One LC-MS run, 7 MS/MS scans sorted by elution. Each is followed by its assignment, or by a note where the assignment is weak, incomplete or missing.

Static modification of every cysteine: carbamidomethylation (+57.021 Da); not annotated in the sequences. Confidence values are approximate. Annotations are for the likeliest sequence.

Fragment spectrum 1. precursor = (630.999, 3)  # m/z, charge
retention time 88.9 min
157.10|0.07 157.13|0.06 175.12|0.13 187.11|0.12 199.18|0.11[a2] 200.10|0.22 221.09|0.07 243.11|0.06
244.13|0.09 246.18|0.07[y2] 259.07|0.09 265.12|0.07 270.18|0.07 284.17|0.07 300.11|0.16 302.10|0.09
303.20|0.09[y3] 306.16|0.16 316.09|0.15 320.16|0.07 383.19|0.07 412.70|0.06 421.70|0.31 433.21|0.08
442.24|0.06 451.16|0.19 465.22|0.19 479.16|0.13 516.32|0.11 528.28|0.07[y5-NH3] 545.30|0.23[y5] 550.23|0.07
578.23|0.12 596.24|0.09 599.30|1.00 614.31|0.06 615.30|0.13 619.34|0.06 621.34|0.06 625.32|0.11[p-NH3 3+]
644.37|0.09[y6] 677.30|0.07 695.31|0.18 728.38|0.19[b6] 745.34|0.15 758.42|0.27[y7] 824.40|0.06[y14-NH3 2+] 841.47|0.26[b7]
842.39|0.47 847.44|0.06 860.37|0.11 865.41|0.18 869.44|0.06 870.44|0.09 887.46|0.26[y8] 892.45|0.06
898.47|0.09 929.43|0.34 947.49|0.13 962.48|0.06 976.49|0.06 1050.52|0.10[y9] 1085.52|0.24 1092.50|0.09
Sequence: LLKDEELYENVNQGVK - 99%
Calculated monoisotopic mass: 1889.9735 Da | Stretches of unproven order: L1-E6, N12-Q13, V15-K16
Further peaks fit a co-eluting peptide: EM[Oxidation]GYVVIGVSPDSTASHK [z=3] - y2 284.17, y4 442.24, b5 596.24, b6 695.31, y8 842.39, b8 865.41, y9 929.43, y11 1085.52

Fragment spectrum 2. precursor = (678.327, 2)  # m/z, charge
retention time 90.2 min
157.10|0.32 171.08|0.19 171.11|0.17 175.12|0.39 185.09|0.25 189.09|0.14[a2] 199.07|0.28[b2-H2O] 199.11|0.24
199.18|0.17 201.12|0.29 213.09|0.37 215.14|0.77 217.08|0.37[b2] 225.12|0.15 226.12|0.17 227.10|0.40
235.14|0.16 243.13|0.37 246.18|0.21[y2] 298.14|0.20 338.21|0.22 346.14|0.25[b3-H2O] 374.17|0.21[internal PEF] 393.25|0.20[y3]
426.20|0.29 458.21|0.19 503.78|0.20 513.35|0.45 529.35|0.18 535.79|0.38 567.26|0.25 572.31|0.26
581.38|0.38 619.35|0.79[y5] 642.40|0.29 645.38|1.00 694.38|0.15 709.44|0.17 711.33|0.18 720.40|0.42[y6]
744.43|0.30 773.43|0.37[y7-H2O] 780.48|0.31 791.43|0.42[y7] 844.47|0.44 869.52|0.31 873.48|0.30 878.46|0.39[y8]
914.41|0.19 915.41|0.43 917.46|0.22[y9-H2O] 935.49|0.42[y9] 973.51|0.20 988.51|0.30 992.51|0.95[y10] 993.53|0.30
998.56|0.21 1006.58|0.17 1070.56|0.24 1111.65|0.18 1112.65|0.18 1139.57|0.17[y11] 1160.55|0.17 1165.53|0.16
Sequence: ESFGGSATPEFVK - 99%
Calculated monoisotopic mass: 1354.6405 Da | Stretches of unproven order: E1-S2, P9-E10, V12-K13

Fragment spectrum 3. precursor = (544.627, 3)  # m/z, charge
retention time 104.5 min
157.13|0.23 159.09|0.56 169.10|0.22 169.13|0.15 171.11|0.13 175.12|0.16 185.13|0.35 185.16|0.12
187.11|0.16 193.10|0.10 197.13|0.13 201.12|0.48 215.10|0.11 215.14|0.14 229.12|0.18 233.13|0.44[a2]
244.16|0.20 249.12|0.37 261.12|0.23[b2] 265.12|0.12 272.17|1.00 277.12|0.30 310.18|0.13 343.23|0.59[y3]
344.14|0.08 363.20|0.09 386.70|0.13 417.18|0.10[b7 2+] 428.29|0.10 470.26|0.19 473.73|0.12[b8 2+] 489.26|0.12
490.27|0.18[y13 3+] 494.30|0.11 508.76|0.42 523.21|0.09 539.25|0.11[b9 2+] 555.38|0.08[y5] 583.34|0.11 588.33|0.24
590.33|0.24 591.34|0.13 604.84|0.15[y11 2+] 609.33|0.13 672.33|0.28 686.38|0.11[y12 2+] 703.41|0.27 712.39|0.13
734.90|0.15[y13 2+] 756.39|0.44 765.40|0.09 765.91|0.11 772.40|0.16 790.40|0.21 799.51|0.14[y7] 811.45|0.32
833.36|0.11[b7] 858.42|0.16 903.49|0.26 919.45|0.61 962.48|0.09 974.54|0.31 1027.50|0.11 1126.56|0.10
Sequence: YPYNTGHLMIVPVK - 99%
Calculated monoisotopic mass: 1630.8541 Da | Stretches of unproven order: N4-H7, I10-V11, P12-K14

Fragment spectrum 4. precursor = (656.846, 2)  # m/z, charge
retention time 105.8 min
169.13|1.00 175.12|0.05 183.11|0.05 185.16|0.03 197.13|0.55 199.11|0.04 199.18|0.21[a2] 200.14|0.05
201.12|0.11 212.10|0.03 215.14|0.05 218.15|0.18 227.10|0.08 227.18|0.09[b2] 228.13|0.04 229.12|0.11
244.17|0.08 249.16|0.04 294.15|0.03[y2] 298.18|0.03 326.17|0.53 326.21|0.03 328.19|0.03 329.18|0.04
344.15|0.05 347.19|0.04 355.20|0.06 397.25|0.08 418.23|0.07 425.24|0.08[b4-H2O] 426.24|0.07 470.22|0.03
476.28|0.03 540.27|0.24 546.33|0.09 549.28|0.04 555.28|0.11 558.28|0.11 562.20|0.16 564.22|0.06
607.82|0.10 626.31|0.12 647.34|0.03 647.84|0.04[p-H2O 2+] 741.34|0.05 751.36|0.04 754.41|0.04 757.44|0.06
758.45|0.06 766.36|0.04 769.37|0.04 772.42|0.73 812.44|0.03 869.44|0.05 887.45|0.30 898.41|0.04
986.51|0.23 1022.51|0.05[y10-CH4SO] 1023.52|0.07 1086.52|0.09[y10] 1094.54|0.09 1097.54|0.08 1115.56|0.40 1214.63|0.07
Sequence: IITDSTAGFLM[Oxidation]K - 60%

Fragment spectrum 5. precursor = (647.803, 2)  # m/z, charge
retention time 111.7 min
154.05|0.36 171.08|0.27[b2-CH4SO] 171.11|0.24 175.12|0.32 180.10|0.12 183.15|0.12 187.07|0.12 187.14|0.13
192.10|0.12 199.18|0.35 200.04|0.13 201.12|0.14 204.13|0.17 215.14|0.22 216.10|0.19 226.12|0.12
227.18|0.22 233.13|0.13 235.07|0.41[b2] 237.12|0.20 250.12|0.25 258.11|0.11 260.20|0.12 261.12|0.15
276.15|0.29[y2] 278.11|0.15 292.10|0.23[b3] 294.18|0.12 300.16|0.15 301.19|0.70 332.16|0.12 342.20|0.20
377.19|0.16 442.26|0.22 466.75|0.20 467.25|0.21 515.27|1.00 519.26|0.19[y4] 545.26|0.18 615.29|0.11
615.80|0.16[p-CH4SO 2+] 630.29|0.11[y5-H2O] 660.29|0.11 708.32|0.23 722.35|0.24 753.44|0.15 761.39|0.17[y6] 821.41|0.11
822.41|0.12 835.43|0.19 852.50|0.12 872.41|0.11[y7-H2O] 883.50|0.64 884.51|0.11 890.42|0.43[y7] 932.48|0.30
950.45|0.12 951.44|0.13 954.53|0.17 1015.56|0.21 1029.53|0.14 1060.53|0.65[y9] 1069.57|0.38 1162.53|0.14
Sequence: SM[Oxidation]GIEIEGWKE - 99%
Calculated monoisotopic mass: 1293.5911 Da | Stretches of unproven order: S1-M2, I6-E7, G8-W9, K10-E11
Further peaks fit a co-eluting peptide: SGEGSEILSQELYDEPGK [z=3] - y2 204.13, y3 301.19, y5 545.26, y6 708.32, y7 821.41

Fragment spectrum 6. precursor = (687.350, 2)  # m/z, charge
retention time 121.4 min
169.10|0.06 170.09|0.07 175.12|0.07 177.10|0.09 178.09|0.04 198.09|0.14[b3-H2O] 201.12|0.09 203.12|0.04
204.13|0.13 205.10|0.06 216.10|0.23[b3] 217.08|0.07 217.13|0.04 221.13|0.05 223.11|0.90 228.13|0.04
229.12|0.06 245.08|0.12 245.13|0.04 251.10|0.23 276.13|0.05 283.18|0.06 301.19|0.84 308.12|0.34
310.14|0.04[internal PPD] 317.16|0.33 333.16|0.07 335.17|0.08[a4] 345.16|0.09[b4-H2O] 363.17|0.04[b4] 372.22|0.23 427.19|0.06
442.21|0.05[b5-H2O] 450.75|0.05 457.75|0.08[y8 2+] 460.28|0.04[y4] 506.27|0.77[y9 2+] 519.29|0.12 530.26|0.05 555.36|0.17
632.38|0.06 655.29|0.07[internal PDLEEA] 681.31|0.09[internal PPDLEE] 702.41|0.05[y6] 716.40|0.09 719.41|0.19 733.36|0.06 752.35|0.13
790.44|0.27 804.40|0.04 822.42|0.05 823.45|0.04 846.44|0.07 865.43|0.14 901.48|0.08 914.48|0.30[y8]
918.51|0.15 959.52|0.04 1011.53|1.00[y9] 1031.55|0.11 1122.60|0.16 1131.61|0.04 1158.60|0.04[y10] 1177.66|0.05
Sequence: GGTFPPDLEEAIK - 90%
Calculated monoisotopic mass: 1372.6874 Da | Stretches of unproven order: G1-T3, P6-D7, L8-E9, E10-K13

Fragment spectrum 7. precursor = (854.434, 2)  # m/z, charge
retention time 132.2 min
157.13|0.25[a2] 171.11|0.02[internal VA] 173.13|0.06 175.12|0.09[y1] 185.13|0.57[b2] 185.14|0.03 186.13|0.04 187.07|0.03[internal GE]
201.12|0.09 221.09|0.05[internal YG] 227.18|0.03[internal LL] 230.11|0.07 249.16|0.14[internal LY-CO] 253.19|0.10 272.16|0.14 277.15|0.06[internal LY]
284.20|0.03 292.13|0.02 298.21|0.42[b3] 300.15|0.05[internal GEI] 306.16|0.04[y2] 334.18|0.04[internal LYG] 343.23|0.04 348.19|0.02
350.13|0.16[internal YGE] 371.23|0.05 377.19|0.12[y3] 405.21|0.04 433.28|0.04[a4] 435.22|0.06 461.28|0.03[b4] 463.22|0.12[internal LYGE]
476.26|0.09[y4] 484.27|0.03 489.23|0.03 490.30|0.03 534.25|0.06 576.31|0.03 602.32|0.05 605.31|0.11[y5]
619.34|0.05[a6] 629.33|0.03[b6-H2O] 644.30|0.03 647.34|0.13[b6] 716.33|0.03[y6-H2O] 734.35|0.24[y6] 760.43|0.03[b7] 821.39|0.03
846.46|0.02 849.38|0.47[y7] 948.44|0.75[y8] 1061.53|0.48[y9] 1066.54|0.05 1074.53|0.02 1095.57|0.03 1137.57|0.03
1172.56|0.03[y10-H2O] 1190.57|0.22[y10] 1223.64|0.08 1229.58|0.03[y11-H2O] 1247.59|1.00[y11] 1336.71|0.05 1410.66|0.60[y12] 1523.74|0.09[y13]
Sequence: ALLYGEIVDEEVAMR - 99%
Calculated monoisotopic mass: 1706.8549 Da | Stretches of unproven order: A1-L2

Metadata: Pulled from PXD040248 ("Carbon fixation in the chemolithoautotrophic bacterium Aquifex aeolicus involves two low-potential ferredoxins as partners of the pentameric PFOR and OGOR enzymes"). The sample was obtained from Aquifex aeolicus. Recorded for this sample: strain: VF5; material: cells; medium: SME mineral medium with thiosulfate under H2/CO2; time: late exponential phase; extract: total protein extract (5% SDS), S-Trap digestion. Cleaved with trypsin. Fragmentation by HCD; spectra measured on Q Exactive.